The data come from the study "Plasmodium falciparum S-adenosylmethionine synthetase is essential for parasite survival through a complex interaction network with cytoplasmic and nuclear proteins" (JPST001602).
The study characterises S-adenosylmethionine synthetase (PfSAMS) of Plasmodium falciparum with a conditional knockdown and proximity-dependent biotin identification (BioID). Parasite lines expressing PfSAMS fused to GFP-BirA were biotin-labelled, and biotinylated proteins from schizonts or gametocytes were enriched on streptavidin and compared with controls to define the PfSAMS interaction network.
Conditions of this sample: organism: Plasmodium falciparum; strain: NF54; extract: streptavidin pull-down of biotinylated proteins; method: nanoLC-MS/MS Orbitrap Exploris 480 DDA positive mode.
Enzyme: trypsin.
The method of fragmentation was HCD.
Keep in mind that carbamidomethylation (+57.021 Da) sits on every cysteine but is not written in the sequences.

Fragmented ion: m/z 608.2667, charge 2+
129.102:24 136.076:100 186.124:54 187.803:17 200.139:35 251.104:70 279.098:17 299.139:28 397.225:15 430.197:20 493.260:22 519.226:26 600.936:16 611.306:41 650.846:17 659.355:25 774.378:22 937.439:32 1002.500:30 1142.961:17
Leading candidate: DYYYTESFK, probability 90%
Formula: C58H74N10O19 | Monoisotopic mass: 1214.5132 Da | Precursor mass error: +4.7 ppm | Matched intensity: 49% | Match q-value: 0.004
Matched peaks:
129.102	y1-H2O
136.076	Imm-Y
251.104	a2
279.098	b2
611.306	y5
774.378	y6
937.439	y7